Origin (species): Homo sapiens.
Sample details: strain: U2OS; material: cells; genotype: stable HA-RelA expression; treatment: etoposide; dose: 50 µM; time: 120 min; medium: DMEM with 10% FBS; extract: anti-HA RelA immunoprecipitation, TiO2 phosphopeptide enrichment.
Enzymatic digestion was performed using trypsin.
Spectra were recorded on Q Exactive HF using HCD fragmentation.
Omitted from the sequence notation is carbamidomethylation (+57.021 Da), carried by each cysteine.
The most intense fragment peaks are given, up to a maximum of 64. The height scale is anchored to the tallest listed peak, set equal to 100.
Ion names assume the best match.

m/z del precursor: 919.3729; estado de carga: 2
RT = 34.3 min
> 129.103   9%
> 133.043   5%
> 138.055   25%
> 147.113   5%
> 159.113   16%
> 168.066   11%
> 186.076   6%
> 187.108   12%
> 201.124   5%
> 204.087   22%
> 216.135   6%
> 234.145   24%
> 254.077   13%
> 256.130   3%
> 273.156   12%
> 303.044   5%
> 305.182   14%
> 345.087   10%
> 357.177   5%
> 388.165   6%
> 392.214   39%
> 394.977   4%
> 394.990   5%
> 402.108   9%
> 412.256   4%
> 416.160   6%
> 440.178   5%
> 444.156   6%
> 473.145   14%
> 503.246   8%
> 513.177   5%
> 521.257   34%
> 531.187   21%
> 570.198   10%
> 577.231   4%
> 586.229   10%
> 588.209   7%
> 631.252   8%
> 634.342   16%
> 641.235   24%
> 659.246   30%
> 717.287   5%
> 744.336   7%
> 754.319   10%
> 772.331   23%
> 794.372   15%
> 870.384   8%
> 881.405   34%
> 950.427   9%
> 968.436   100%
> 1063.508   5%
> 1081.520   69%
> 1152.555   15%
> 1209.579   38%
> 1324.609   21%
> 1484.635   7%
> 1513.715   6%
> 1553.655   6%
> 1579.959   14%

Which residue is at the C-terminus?
K (lysine).

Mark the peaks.
* 147.113 = y(1) +K
* 234.145 = y(2) +S
* 305.182 = y(3) +A
* 392.214 = y(4) +S
* 521.257 = y(5) +E
* 634.342 = y(6) +I
* 794.372 = y(7) +C
* 881.405 = y(8) +S
* 968.436 = y(9) +S
* 1081.520 = y(10) +L
* 1152.555 = y(11) +A
* 1209.579 = y(12) +G
* 1324.609 = y(13) +D
* 1484.635 = y(14) +C
* 187.108 = b(2) +SV
* 129.103 = y(1)-H2O
* 216.135 = y(2)-H2O
* 503.246 = y(5)-H2O
* 950.427 = y(9)-H2O
* 1063.508 = y(10)-H2O
* 1553.655 = y(15)-H3PO4
* 256.130 = b(3)-H3PO4
* 416.160 = b(4)-H3PO4
* 531.187 = b(5)-H3PO4
* 588.209 = b(6)-H3PO4
* 659.246 = b(7)-H3PO4
* 772.331 = b(8)-H3PO4
* 159.113 = a(2)
* 870.384 = prec-H3PO4^2
* 201.124 = int(LS)
* 357.177 = int(DGAL)
* 133.043 = imm. C(cam)

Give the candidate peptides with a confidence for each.
  SVS[Phospho]CDGALSSCIESASK (98%)

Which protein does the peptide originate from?
Rho GTPase-activating protein 11A (ARHGAP11A, Q6P4F7), residues 873 to 889.